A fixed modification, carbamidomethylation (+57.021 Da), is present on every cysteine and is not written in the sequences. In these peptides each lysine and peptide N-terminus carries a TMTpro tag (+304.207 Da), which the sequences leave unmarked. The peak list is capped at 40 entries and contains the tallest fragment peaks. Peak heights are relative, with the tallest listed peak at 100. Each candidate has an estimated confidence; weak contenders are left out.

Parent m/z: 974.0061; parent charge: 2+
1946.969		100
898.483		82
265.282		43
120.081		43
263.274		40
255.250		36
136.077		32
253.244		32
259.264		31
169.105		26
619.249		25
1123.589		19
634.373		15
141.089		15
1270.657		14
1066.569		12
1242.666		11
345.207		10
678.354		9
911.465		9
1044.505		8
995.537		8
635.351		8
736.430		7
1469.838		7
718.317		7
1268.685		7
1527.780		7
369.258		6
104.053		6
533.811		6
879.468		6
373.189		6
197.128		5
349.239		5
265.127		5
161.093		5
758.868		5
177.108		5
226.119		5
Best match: TDITYPAGFMDVISI, leaning
Neutral mass: 1945.998 Da
Peak labels: imm(M) = 104.053, imm(F) = 120.081, imm(Y) = 136.077, int PAG = 226.119, int PAGF = 373.189, int PAGFMD = 619.249, b3 = 634.373, b5 = 898.483, b6 = 995.537, b7 = 1066.569, b8 = 1123.589, a9 = 1242.666, b9 = 1270.657

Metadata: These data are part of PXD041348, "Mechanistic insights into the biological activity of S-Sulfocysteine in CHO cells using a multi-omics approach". The sample under study is from Cricetulus griseus. Conditions of this sample: run type: fraction series; strain: CHO-K1 GS; material: cells; extract: tryptic peptides, high pH reversed-phase fraction; fraction: fraction 3. The peptides result from digestion with trypsin. Mass spectrometer used: timsTOF Pro.